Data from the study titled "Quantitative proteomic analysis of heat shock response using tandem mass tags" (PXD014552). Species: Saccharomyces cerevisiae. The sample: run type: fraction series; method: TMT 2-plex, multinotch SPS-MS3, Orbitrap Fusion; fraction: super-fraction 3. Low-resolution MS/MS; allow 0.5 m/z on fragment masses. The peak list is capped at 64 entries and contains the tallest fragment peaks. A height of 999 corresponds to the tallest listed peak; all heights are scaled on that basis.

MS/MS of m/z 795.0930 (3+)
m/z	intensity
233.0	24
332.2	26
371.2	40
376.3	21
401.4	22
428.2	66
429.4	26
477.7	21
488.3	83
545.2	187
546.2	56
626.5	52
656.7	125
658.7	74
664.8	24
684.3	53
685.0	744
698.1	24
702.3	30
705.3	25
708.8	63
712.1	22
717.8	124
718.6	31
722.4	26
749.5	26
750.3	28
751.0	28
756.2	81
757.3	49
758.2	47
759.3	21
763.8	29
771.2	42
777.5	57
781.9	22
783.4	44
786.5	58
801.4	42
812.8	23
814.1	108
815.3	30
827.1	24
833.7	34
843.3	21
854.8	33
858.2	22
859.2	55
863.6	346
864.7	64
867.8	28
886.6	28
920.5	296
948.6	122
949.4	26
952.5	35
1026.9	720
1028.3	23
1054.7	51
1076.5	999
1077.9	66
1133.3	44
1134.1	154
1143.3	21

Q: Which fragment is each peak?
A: y(2) 233.0, y(3) 332.2, b(2) 428.2, b(2) iso1 429.4, y(4) 488.3, y(5) 545.2, y(5) iso1 546.2, b(10)++ or y(11)-H2O++ 656.7, b(4)-H2O 684.3, b(4) 702.3, b(5) 801.4, b(12)++ 814.1, b(13)++ 863.6, y(8) 886.6, b(15)++ 948.6, b(16)++ 1026.9, y(18)++ 1028.3, b(17)++ 1076.5, b(18)++ 1134.1

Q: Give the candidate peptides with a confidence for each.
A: {"[+229.1629]-VVNC[+57.0215]VGPVQEWEVLGRVDV": "almost certain, 99%"}

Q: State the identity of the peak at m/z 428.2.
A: The identity of the m/z 428.2 peak is b(2): the first 2 residues (VV), charge 1+.

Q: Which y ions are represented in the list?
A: y2, y3, y4, y5, y8 and y18.

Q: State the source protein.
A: 2',3'-cyclic-nucleotide 3'-phosphodiesterase (CPD1, P53314), residues 221 to 239.